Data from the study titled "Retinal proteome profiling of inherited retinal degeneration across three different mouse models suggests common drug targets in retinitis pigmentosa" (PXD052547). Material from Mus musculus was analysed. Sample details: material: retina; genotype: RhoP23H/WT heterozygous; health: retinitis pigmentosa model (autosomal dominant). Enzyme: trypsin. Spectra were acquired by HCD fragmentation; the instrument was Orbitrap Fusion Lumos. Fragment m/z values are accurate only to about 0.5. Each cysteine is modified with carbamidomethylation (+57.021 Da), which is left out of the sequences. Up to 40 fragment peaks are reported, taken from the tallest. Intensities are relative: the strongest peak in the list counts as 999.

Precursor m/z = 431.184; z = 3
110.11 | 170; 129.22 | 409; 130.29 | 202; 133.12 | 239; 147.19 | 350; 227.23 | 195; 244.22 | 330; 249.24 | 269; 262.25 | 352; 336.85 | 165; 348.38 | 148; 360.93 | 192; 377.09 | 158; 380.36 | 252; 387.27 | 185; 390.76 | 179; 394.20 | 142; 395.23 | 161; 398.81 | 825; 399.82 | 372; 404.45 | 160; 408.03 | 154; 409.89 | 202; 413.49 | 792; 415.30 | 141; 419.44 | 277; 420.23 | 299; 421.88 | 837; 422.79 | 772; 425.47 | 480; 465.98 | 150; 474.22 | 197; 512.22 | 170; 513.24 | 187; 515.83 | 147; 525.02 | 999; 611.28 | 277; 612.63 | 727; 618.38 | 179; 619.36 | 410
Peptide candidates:
1. DQTSSHTSADDK, very high
Mods: none
Formula: C49H78N16O25
Calculated mass: 1290.5324 Da
Source protein: Cytokine-like nuclear factor N-PAC (Glyr1, Q922P9)
Residues: 97-108
Neutral mass: 1290.530 Da
Peak labels:
- 525.02: y10(2+)
- 425.47: prec-18(3+)
- 129.22: y1-18
- 262.25: y2
- 147.19: y1
- 244.22: b2
- 474.22: y9(2+)
- 227.23: b2-17
- 110.11: H immonium
- 377.09: y3
- 515.83: b10(2+) or y10-18(2+)
- 415.30: b4-17